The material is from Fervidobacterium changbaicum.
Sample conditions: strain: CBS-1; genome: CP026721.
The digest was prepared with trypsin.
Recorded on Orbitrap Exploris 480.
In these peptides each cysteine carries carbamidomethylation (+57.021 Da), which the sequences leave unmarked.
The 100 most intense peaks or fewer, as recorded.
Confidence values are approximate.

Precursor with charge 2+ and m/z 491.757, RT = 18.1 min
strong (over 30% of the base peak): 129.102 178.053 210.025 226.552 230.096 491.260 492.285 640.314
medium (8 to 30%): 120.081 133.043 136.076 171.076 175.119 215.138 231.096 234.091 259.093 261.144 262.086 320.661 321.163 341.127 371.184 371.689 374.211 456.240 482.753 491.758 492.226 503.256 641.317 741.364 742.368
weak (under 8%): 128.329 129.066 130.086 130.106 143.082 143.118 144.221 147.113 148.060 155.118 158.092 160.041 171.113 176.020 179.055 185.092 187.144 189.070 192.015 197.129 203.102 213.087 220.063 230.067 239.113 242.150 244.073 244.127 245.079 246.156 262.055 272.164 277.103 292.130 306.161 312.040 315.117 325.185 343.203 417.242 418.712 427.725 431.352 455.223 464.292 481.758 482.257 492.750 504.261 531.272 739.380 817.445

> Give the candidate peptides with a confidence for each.
1. AGLTHEQAR (prob. 0.95)
2. AGITHEQAR (prob. 0.05)
Leucine and isoleucine cannot be told apart here.

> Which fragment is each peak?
{"129.07": "b2", "158.09": "y1-NH3", "175.12": "y1", "242.15": "b3", "246.16": "y2", "320.66": "y5²⁺", "321.16": "y5²⁺ iso1", "325.19": "b4-H2O", "371.18": "y6²⁺", "371.69": "y6²⁺ iso1", "374.21": "y3", "427.73": "y7²⁺", "456.24": "y8²⁺", "482.75": "p-H2O²⁺", "491.76": "p²⁺", "503.26": "y4", "504.26": "y4 iso1", "640.31": "y5", "641.32": "y5 iso1", "741.36": "y6", "742.37": "y6 iso1"}

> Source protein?
Ribonuclease Y (rny, A0AAE6CET6), residues 143 to 151.